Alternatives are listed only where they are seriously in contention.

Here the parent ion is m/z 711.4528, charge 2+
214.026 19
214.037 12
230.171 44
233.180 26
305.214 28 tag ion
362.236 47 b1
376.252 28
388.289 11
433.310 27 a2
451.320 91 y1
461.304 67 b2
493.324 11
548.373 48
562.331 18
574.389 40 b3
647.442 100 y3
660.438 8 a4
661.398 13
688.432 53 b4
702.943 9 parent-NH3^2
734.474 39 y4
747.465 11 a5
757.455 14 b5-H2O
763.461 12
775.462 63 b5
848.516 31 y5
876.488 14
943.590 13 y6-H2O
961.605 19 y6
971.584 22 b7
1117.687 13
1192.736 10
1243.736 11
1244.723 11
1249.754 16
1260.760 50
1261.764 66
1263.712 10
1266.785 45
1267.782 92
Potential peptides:
- [+304.2071]-GVLNSPVK[+304.2071] [confident]
Modified residues: a TMTpro tag on the N-terminus and a TMTpro tag on K8
Theoretical neutral mass: 1420.8899 Da
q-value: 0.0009
Protein: Protein transport protein Sec24C (SEC24C, P53992)
Location: 858-865
Residues whose order the peaks leave open: P6-V7

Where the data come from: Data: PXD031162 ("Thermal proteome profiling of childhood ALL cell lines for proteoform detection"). Organism of origin: Homo sapiens. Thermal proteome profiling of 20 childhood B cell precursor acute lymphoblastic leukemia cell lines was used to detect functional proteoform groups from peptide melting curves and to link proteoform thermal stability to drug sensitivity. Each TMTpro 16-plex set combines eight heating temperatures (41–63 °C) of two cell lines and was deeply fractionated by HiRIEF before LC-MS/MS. The sample: material: cells; health: childhood B cell precursor acute lymphoblastic leukemia; extract: soluble protein after heat treatment; fraction: 56. Protein digestion was performed with trypsin. Acquisition details: instrument Q Exactive HF, fragmentation HCD.